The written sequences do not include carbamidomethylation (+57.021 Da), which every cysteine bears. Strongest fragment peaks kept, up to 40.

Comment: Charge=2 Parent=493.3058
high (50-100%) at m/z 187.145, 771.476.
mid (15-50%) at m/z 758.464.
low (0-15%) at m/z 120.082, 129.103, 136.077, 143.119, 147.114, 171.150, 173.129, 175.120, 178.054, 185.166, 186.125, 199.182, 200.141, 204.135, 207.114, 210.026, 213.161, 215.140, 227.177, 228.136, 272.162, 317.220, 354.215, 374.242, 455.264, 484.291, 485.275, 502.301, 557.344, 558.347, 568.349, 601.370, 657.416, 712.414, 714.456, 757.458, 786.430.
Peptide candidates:
1) TIGLVQGLGK [0.99]
Mods: none | Formula: C44H80N12O13 | Bonds covered: 8 of 9 | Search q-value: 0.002 | Protein match: Formate--tetrahydrofolate ligase (ftsH, Q1PUK7) | Observed mass: 984.597 Da | Peptide ends: one end was not made by the enzyme
Peak annotations:
mz,ion
129.103,y_1-H2O
147.114,y_1
185.166,int(LV-CO)
186.125,y_2-H2O
187.145,a_2
200.141,int(VQ-CO)
204.135,y_2
213.161,int(LV)
215.140,b_2
228.136,int(VQ)
272.162,b_3
317.220,y_3
374.242,y_4
485.275,y_5-NH3
502.301,y_5
601.370,y_6
714.456,y_7
771.476,y_8

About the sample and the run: This sample is of Candidatus Kuenenia stuttgartensis origin. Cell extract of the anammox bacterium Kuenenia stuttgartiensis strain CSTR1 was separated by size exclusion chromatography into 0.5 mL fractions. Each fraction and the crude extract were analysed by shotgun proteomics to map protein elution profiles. French press lysis, SEC (Superdex 200, 100 mM ammonium bicarbonate), GAPDH internal standard, DTT/IAA, trypsin digestion, C18 desalting, nano-LC-MS/MS on Orbitrap Fusion, 60 min gradient. Experimental condition: run type: fraction series; strain: CSTR1; material: cell extract; extract: size exclusion fraction F4 (0.5 mL); fraction: F4. Cleavage enzyme: trypsin. Fragmentation by HCD; spectra measured on Orbitrap Fusion.